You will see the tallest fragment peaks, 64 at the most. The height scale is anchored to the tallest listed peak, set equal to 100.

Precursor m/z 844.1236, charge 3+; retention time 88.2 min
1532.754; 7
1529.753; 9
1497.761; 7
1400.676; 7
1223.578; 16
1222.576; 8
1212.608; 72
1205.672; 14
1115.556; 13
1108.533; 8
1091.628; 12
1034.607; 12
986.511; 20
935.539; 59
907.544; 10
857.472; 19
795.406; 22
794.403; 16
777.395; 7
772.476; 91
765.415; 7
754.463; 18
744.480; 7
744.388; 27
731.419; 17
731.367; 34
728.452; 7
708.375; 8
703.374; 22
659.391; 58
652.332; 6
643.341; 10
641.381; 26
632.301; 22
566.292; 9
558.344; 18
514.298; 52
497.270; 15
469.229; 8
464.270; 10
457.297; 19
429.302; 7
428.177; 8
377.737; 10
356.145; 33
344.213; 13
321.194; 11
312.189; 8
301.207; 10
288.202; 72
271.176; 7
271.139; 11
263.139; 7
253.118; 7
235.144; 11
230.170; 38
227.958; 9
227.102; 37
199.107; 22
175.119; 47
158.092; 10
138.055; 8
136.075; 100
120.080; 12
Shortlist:
- (tmt)-NITTLYVGNLPEEITEPELR: 0.99
Modifications: a TMT 6/10/11-plex tag on the N-terminus
Chemical formula: C110[13C]4H185N26[15N]O37
Monoisotopic mass: 2529.3529 Da
Error: -1.6 ppm
Cleavages seen: 18 of 19
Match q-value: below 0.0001
From protein: Pre-mRNA-splicing factor RBM22 (Dmel\CG14641, Q95RB1)
Position in protein: 230-249
Protein's organism: Drosophila melanogaster
Identified fragments: 136.08: imm. Y | 772.48: b5 | 288.20: y2 | 1212.61: y10 | 935.54: b6 | 659.39: b4 | 514.30: y4 | 175.12: y1 | 230.17: whole tag | 227.10: int(PE) | 356.15: int(PEE) | 744.39: y6 | 641.38: b4-H2O | 199.11: int(PE-CO) | 986.51: y8 | 457.30: b2 | 857.47: y7 | 754.46: b5-H2O | 558.34: b3 | 497.27: y4-NH3 | 1205.67: b9 | 344.21: b1 | 1115.56: y9 | 1034.61: b7 | 1091.63: b8 | 235.14: int(YV-CO) | 271.14: int(VGN) | 907.54: a6 | 643.34: y5 | 158.09: y1-NH3 | 469.23: int(LPEE) | 263.14: int(YV) | 744.48: a5 | 429.30: a2 | 271.18: y2-NH3

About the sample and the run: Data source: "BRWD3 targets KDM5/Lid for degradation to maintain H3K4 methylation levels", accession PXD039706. Material from Drosophila melanogaster was analysed. Sample details: material: embryos; time: 18-24 h after egg laying; extract: anti-HA immunoprecipitation; mixed conditions: BRWD3-HA IP and Oregon-R control IP, 3 replicates each. The proteins underwent trypsin digestion. Instrument: Orbitrap Fusion; fragmentation: HCD.